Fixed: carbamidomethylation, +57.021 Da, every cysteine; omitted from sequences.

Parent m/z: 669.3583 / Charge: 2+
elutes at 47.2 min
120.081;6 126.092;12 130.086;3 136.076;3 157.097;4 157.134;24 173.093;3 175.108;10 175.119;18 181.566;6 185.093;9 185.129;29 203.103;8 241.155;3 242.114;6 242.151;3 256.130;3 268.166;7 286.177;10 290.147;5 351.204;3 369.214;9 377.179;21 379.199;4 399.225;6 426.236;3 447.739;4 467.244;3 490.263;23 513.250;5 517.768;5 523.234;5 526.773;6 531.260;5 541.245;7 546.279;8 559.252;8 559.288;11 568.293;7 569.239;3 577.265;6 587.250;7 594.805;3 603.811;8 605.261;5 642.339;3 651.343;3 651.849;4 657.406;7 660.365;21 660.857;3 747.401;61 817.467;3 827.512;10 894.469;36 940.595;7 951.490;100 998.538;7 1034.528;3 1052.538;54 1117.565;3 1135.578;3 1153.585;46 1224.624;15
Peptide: LATTGFSK[+42.0106]LSDR, probability 99%
Modifications: acetylation on K8; Matched intensity: 77%; Cleavages seen: 11 of 11; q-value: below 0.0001; Species: Saccharomyces cerevisiae; Residues whose order the peaks leave open: none
Peak labels: 175.119 (y1), 290.147 (y2), 377.179 (y3), 490.263 (y4), 660.365 (y5), 747.401 (y6), 894.469 (y7), 447.739 (y7(2+)), 951.490 (y8), 1052.538 (y9), 526.773 (y9(2+)), 1153.585 (y10), 1224.624 (y11), 185.129 (b2), 286.177 (b3), 467.244 (y8-H2O(2+)), 1034.528 (y9-H2O), 517.768 (y9-H2O(2+)), 1135.578 (y10-H2O), 568.293 (y10-H2O(2+)), 603.811 (y11-H2O(2+)), 268.166 (b3-H2O), 369.214 (b4-H2O), 426.236 (b5-H2O), 157.134 (a2), 173.093 (AT internal), 175.108 (TT-CO internal), 185.093 (TT-H2O internal), 203.103 (TT internal), 120.081 (Imm-F), 126.092 (Imm-K(ac)-NH3)

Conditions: The sample was taken from Saccharomyces cerevisiae. The sample: material: cells; medium: medium lacking leucine and uracil. The digestion used trypsin. Instrument and fragmentation method: Orbitrap Eclipse, HCD.